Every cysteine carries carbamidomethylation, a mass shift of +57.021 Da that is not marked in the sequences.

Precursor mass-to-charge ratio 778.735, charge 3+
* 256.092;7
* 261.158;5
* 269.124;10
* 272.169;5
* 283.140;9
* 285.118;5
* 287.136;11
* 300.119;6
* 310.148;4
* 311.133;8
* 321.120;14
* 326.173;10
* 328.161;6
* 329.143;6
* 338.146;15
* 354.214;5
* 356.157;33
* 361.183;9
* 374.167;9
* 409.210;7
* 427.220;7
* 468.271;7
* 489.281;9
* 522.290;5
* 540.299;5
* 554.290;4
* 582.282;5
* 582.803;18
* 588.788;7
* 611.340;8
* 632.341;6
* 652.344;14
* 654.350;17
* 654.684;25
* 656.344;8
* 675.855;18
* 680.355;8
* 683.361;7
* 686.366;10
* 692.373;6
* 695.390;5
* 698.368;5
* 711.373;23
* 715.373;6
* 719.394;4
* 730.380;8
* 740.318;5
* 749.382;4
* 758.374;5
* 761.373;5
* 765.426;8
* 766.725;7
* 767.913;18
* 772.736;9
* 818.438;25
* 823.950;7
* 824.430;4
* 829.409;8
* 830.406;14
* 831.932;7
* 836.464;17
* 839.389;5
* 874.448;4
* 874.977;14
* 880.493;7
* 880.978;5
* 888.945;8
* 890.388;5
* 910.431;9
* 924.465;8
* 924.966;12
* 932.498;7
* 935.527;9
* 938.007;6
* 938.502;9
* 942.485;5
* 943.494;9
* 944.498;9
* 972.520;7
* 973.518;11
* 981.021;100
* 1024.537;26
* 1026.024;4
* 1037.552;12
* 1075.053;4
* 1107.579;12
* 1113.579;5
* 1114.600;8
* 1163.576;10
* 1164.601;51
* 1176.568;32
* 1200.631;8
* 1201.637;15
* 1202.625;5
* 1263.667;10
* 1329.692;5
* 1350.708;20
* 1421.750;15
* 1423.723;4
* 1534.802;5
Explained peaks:
| m/z | ion |
|---|---|
| 361.183 | y3 |
| 489.281 | y4 |
| 652.344 | y5 |
| 765.426 | y6 |
| 836.464 | y7 |
| 935.527 | y8 |
| 468.271 | y8^2 |
| 1107.579 | y10 |
| 554.290 | y10^2 |
| 1164.601 | y11 |
| 582.803 | y11^2 |
| 1263.667 | y12 |
| 632.341 | y12^2 |
| 1350.708 | y13 |
| 675.855 | y13^2 |
| 1421.750 | y14 |
| 711.373 | y14^2 |
| 1534.802 | y15 |
| 767.913 | y15^2 |
| 818.438 | y16^2 |
| 874.977 | y17^2 |
| 932.498 | y18^2 |
| 981.021 | y19^2 |
| 1024.537 | y20^2 |
| 1075.053 | y21^2 |
| 287.136 | b4 |
| 374.167 | b5 |
| 972.520 | y19-NH3^2 |
| 269.124 | b4-H2O |
| 356.157 | b5-H2O |
| 772.736 | precursor-H2O^3 |
| 300.119 | int. SPD |
| 326.173 | int. PDL |
| 329.143 | int. VGGD |
| 427.220 | int. PDLT |
| 540.299 | int. PDLTL |
| 611.340 | int. PDLTLA |
Sequence: AGGTSPDLTLASVGGDVALYKGER (99%)
Mods: none
Formula: C100H164N28O36
Cleavages seen: 18 of 23
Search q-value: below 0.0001
Taxon: Myxococcus xanthus
Measured neutral mass: 2333.183 Da
Stretches of unproven order: A1-G3, G15-D16, G22-R24

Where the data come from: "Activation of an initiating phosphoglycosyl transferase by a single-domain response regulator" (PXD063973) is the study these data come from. The sample material stems from Myxococcus xanthus DK 1622. The sample: strain: DK1622 background; material: cells. The digesting enzyme was trypsin. Precursors were fragmented using HCD; instrument: Orbitrap Exploris 480.